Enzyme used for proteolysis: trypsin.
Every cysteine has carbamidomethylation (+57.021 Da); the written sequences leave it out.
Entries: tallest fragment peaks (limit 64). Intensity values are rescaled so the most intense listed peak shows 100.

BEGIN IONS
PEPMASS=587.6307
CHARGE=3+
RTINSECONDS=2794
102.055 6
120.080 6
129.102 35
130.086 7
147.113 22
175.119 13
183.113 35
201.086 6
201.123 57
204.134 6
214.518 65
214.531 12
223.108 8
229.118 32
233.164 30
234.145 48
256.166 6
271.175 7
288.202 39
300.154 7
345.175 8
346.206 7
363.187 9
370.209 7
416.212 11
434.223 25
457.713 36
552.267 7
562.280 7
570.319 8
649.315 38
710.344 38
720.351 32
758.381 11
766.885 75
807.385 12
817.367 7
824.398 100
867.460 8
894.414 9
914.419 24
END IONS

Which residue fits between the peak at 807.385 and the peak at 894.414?
The peaks are 87.029 apart, matching serine (S) with residue mass 87.032.

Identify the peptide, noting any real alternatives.
LDINRPSASSASQAESK, probability 99%

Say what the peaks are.
E immonium at 102.055, y1-H2O at 129.102, y1-NH3 at 130.086, y1 at 147.113, int. AE at 201.086, a2 at 201.123, b2 at 229.118, y2 at 234.145, y3-H2O at 345.175, y3 at 363.187, y4-H2O at 416.212, y4 at 434.223, y5 at 562.280, y6 at 649.315, y14^2 at 710.344, y7 at 720.351, y15^2 at 766.885, y8 at 807.385, y16^2 at 824.398, b8 at 867.460, y9 at 894.414